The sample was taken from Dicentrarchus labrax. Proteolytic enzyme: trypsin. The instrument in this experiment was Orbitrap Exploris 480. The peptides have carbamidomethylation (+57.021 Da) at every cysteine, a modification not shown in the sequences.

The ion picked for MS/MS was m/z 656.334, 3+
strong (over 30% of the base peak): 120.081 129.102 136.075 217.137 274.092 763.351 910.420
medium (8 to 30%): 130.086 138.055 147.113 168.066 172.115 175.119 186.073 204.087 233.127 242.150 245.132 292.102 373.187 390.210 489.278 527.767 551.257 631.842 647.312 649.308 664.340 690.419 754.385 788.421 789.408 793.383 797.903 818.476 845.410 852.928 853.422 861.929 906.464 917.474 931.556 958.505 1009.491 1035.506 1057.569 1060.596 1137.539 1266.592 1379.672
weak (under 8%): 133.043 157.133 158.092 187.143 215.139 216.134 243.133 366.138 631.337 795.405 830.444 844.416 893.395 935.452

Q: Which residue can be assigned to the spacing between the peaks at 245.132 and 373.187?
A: A residue mass of 128.059, that of glutamine (Q), matches the observed gap of 128.055.

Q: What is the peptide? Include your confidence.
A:
- MIQSKLEQVFNCVNTR	99%

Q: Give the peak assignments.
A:
175.119	y1
390.210	y3
489.278	y4
649.308	y5
763.351	y6
910.420	y7
1009.491	y8
1137.539	y9
1266.592	y10
1379.672	y11
754.385	y12++
797.903	y13++
861.929	y14++
245.132	b2
373.187	b3
830.444	b7
958.505	b8
1057.569	b9
158.092	y1-NH3
893.395	y7-NH3
852.928	y14-H2O++
853.422	y14-NH3++
217.137	a2
215.139	int(LE-CO)
216.134	int(SK)
242.150	int(IQ)
243.133	int(LE)
120.081	immonium F
133.043	immonium C(cam)
Further peaks fit a co-eluting peptide: HGVQELEIELQSQLSKK, 3+, precursor 656.03. Ions: y1 147.113, b5 551.257, b6 664.340, y6 690.419, b7 793.383, y7 818.476, b8 906.464, y8 931.556, b9 1035.506, y9 1060.596